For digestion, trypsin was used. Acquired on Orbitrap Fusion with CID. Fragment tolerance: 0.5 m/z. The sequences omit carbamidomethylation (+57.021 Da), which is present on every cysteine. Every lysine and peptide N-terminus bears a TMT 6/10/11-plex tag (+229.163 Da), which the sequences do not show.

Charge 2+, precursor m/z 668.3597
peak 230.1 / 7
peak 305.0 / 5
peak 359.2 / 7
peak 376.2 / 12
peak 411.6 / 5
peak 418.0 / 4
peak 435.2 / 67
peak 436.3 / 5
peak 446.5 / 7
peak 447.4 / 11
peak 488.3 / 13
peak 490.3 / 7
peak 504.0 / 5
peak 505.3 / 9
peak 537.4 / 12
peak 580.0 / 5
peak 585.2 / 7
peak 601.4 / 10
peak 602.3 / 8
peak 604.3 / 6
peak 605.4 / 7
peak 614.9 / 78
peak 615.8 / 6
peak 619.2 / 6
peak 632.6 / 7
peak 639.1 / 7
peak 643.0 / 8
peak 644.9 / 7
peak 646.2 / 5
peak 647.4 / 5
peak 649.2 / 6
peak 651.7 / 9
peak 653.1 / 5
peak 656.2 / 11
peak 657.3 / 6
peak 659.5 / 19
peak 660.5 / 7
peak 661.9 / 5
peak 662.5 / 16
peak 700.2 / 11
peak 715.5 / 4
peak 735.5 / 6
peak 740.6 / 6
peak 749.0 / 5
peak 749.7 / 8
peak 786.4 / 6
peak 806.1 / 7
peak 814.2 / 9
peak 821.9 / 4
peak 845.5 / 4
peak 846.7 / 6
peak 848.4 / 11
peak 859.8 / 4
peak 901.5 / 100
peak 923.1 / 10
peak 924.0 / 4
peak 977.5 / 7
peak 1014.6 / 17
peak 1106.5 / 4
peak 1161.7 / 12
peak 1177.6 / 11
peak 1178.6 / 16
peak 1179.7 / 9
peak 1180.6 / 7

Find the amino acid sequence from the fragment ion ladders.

A neutral mass of 1334.705 Da follows from the precursor at m/z 668.3597 with charge 2+.

y ions, from the C-terminus, starting at water plus a proton (19.018):
y 435.2: +416.2 = a stretch that the mass alone does not identify
y 735.5: +300.3 = a gap (could be H + Y, or N + W, in either order)
y 848.4: +112.9 = L/I
y 977.5: +129.1 = E
Delta (MH+ - last y): 358.2 = E with the terminal +229.16

b series | from N-terminus | start H+ (1.007):
b2 488.3: +487.3 = tentatively E + E, after taking off the terminal +229.16
b3 601.4: +113.1 = L/I
b4 715.5: +114.1 = N
b5 786.4: +70.9 = A
b6 901.5: +115.1 = D
b7 1014.6: +113.1 = L/I
b8 1161.7: +147.1 = F
MH+ minus water minus the last b ion: 156.0 = R

Record: peptide EELNADLFR, matched; mass 1334.703 Da, calculated. The ladders do not distinguish L from I.

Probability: 0.99
Explained peaks: y(3) 435.2; y(6) 735.5; y(7) 848.4; y(8) 977.5; b(2) 488.3; b(3) 601.4; b(4) 715.5; b(5) 786.4; b(6) 901.5; b(7) 1014.6; b(8) 1161.7; y(5)-NH3 604.3; p-H2O²⁺ 659.5; y(3) M+1 436.3